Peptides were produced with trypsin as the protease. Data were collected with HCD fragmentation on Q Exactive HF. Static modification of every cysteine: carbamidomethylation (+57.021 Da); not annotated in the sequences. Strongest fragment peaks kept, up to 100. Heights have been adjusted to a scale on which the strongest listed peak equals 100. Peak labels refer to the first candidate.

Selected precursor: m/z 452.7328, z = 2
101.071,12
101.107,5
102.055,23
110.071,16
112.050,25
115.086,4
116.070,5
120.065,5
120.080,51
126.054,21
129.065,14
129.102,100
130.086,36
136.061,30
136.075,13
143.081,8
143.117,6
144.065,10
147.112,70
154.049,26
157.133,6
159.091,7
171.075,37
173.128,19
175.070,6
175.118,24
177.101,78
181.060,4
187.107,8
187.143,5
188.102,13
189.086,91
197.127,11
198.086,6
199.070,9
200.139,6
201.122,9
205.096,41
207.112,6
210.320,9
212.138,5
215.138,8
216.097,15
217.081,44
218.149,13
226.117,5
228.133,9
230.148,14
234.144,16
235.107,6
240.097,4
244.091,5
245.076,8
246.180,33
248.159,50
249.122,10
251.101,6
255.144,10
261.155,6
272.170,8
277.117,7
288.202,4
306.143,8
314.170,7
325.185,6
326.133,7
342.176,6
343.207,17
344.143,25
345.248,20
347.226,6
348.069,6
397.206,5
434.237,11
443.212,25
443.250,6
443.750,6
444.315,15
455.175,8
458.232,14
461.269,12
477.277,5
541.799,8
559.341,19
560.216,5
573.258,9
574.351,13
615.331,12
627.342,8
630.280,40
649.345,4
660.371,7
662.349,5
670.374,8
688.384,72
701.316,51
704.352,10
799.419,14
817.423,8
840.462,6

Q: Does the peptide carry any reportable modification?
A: None.

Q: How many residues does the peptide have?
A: The peptide is 8 residues long.

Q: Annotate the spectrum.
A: imm(K) at 101.107; imm(E) at 102.055; y1-H2O at 129.102; y1-NH3 at 130.086; y1 at 147.112; a2 at 189.086; b2-H2O at 199.070; b2 at 217.081; y2 at 246.180; internal DVV at 314.170; internal EDV-H2O at 326.133; internal EDV at 344.143; y3 at 345.248; internal EDVV at 443.212; y4 at 444.315; y5 at 559.341; b5 at 560.216; y6-H2O at 670.374; y6 at 688.384; y7-H2O at 799.419; y7 at 817.423

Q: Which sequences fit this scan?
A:
1) SEEDVVVK [99%]

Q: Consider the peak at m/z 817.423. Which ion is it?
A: At m/z 817.423: y7, corresponding to the last 7 residues (EEDVVVK), charge 1+.